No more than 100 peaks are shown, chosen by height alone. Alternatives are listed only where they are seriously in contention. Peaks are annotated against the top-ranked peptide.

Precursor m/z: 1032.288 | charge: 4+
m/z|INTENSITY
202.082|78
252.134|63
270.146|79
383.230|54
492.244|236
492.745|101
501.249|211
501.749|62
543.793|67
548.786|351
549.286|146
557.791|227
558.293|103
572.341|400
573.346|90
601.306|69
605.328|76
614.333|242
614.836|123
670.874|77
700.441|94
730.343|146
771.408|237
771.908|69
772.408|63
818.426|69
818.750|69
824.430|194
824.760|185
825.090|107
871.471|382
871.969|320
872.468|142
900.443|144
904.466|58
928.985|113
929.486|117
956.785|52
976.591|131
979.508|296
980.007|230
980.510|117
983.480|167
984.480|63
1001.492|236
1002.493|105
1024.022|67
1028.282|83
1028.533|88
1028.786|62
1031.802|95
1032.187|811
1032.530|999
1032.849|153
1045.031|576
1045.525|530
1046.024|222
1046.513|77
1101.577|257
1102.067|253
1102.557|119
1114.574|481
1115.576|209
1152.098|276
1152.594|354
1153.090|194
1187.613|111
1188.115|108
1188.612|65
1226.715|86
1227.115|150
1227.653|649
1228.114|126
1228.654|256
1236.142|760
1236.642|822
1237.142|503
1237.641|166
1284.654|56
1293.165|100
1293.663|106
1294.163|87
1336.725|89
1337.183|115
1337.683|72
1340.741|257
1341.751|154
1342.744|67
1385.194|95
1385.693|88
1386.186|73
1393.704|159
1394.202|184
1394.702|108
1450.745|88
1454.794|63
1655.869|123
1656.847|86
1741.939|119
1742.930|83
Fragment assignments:
- 1236.642: y22^2+i
- 1236.142: y22^2
- 1227.653: b11
- 1045.031: y18^2
- 1045.525: y18^2+i
- 1237.142: y22^2+2i
- 1114.574: b10
- 572.341: y5
- 871.471: y15^2
- 1152.594: y20^2+i
- 548.786: b10-H2O^2
- 871.969: y15^2+i
- 979.508: y17^2
- 1152.098: y20^2
- 1101.577: y19^2
- 1340.741: b12
- 1228.654: b11+i
- 614.333: b11^2
- 771.408: b7
- 492.244: b9-H2O^2
- 1001.492: b9
- 980.007: y17^2+i
- 557.791: b10^2
- 1046.024: y18^2+2i
- 501.249: b9^2
- 1115.576: b10+i
- 824.430: y22^3
- 1153.090: y20^2+2i
- 824.760: y22^3+i
- 1394.202: y25^2+i
- 983.480: b9-H2O
- 1237.641: y22^2+3i
- 1393.704: y25^2
- 1341.751: b12+i
- 1227.115: y22-H2O^2
- 549.286: b10-H2O^2+i
- 900.443: b8
- 872.468: y15^2+2i
- 976.591: y8
- 1655.869: b15
- 614.836: b11^2+i
- 1741.939: y15
- 980.510: y17^2+2i
- 929.486: y16^2+i
- 928.985: y16^2
- 1187.613: y21^2
- 1394.702: y25^2+2i
- 1188.115: y21^2+i
- 825.090: y22^3+2i
- 1293.663: y23^2+i
- 1002.493: b9+i
- 558.293: b10^2+i
- 492.745: b9-H2O^2+i
- 1293.165: y23^2
- 1385.194: y25-NH3^2
- 700.441: y6
- 573.346: y5+i
- 1385.693: y25-NH3^2+i
- 1294.163: y23^2+2i
- 1226.715: y10
- 1742.930: y15+i
- 270.146: int. PAT
- 202.082: int. NS
- 670.874: b12^2
- 605.328: b11-H2O^2
- 1386.186: y25-NH3^2+2i
- 601.306: b5
- 1342.744: b12+2i
- 1188.612: y21^2+2i
- 772.408: b7+i
- 1454.794: b13
- 252.134: int. PAT-H2O
- 984.480: b9-H2O+i
- 501.749: b9^2+i
- 383.230: int. PATI
Sequences that fit:
1. SLREDGIETILINSNPATIMTDPTMADHIYLKPLNTK (prob. 99%)
Mods: none
Formula: C180H297N47O59S2
Monoisotopic mass: 4125.1126 Da
Bonds covered: 21 of 36
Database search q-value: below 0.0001
Source protein: Carbamoyl-phosphate synthase, large subunit (Celly_0164, F0RGH4)
Residues the ladder does not order: S1-D5, G6-I7, P23-D27, H28-I29, Y30-L31, P33-K37

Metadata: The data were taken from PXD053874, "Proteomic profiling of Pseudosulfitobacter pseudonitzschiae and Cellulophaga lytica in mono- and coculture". The study covers Cellulophaga lytica and Pseudosulfitobacter pseudonitzschiae. Experimental condition: material: cells from agar colonies; medium: RMAR agar (1.2% agar). The enzyme used for digestion was trypsin. Spectra were acquired by HCD fragmentation; the instrument was Orbitrap Exploris 480.